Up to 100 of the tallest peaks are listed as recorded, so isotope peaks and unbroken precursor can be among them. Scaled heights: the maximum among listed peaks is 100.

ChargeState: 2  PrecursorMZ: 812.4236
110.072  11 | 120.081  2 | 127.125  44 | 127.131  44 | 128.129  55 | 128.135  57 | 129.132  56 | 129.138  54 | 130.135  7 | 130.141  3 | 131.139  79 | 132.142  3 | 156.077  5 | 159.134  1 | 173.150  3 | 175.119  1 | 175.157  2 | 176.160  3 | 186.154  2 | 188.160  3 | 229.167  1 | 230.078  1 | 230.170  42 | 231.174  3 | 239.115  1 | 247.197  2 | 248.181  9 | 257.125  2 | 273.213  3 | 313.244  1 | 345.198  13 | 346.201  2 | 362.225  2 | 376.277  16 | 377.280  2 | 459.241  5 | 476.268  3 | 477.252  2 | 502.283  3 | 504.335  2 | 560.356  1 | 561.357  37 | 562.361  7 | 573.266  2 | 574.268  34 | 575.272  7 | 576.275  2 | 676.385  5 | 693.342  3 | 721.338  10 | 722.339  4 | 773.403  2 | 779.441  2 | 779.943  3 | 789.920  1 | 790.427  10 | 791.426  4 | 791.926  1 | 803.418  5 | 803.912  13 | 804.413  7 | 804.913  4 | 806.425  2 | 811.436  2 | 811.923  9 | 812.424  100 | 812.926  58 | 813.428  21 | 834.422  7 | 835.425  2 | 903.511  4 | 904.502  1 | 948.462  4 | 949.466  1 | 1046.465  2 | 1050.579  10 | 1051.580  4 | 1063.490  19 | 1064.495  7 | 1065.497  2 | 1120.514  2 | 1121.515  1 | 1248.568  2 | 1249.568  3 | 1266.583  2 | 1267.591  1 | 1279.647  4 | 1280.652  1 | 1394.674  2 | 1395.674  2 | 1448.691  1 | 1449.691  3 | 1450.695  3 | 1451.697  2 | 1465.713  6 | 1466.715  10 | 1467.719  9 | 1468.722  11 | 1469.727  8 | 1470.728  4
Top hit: [TMT6plex]-DNDFINDGQK[TMT6plex]
P(correct): 99%
Lower-ranked matches: nothing close
Mods: a TMT 6/10/11-plex tag on the N-terminus and a TMT 6/10/11-plex tag on K10; Elemental formula: C64[13C]8H112N16[15N]2O24; Mass error: +1.3 ppm; Intensity explained: 86%; Cleavages seen: 9 of 9; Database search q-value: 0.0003; Protein match: Phosphatidylinositol 5-phosphate 4-kinase type-2 alpha (PIP4K2A, A0A669BHW8); Position in protein: 235-244; Organism: Oreochromis niloticus; Order not shown by the fragments: none
Identified fragments: 376.277 (y1), 504.335 (y2), 561.357 (y3), 676.385 (y4), 790.427 (y5), 903.511 (y6), 1050.579 (y7), 1279.647 (y9), 345.198 (b1), 459.241 (b2), 574.268 (b3), 721.338 (b4), 834.422 (b5), 948.462 (b6), 1063.490 (b7), 1120.514 (b8), 1248.568 (b9), 773.403 (y5-NH3), 1046.465 (b7-NH3), 693.342 (a4), 806.425 (a5), 803.418 (precursor-H2O++), 803.912 (precursor-NH3++), 812.424 (precursor++), 230.078 (internal ND), 120.081 (imm. F), 230.170 (whole tag), 127.125 (reporter ion), 127.131 (reporter ion), 128.129 (reporter ion), 128.135 (reporter ion), 129.132 (reporter ion), 129.138 (reporter ion), 130.135 (reporter ion), 130.141 (reporter ion), 131.139 (reporter ion), 132.142 (reporter ion iso1), 231.174 (whole tag iso1), 346.201 (b1 iso1), 377.280 (y1 iso1), 562.361 (y3 iso1), 575.272 (b3 iso1), 576.275 (b3 iso2), 722.339 (b4 iso1), 791.426 (y5 iso1), 804.413 (precursor-NH3++ iso1), 804.913 (precursor-NH3++ iso2), 812.926 (precursor++ iso1), 813.428 (precursor++ iso2), 835.425 (b5 iso1), 949.466 (b6 iso1), 1051.580 (y7 iso1), 1064.495 (b7 iso1), 1065.497 (b7 iso2), 1121.515 (b8 iso1), 1249.568 (b9 iso1), 1280.652 (y9 iso1)

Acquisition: The sample was obtained from Oreochromis niloticus niloticus. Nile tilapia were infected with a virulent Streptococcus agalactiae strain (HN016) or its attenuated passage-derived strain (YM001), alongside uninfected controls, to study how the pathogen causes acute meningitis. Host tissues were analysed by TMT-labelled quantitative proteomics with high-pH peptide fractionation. Recorded for this sample: fraction: 5. Cleavage enzyme: trypsin. Peptides were fragmented with HCD and the spectra were recorded on Q Exactive.